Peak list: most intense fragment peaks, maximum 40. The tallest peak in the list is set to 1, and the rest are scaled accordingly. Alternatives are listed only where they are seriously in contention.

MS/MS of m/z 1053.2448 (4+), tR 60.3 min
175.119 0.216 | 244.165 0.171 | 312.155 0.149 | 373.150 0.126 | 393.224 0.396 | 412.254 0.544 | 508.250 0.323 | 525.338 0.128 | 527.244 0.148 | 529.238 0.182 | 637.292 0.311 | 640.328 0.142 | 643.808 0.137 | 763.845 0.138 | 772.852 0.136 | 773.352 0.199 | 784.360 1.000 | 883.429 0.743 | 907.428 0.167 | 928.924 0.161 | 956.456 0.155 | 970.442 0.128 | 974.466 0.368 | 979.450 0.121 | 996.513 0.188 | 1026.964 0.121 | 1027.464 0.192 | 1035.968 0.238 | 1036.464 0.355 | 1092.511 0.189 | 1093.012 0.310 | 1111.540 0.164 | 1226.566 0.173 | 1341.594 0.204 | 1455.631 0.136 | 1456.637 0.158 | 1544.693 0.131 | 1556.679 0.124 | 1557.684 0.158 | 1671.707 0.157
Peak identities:
175.119,y(1) +R
393.224,y(3) +FA
508.250,y(4) +D
637.292,y(5) +E
784.360,y(6) +F
883.429,y(7) +V
996.513,y(8) +I
1111.540,y(9) +D
1226.566,y(10) +D
1341.594,y(11) +D
1455.631,y(12) +N
1556.679,y(13) +T
1671.707,y(14) +D
974.466,b(8)
1544.693,b(13)
772.852,b(13)++
1035.968,b(18)++
1092.511,b(19)++ +L
956.456,b(8)-H2O
763.845,b(13)-H2O++
970.442,b(17)-NH3++
1026.964,b(18)-H2O++
1027.464,b(18)-NH3++
312.155,internal PVD
527.244,internal PVDTN
640.328,internal PVDTNL
773.352,b(13)++ isotope
1036.464,b(18)++ isotope
1093.012,b(19)++ isotope
1456.637,y(12) isotope
1557.684,y(13) isotope
Putative peptide: EEPPHREVPENETPVDTNLIELDTNDDDIVFEDFAR (0.90)
Calculated mass: 4208.9298 Da; Matched intensity: 81%; Cleavages seen: 17 of 35; Protein match: Beta-arrestin-1 (ARRB1, P49407); Residues: 358-393; Order not fixed by the main ion series: E1-V8, P9-T13, P14-N18, I20-L22, F34-A35

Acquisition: Taxon: Homo sapiens. Experimental condition: clinical group: histologically normal; time: fetal; material: testis; extract: basic reversed-phase peptide fractionation; method: basic reversed-phase fractionation, LTQ Orbitrap Elite; fraction: 28. Digestion was done with trypsin. Fragmentation type: HCD.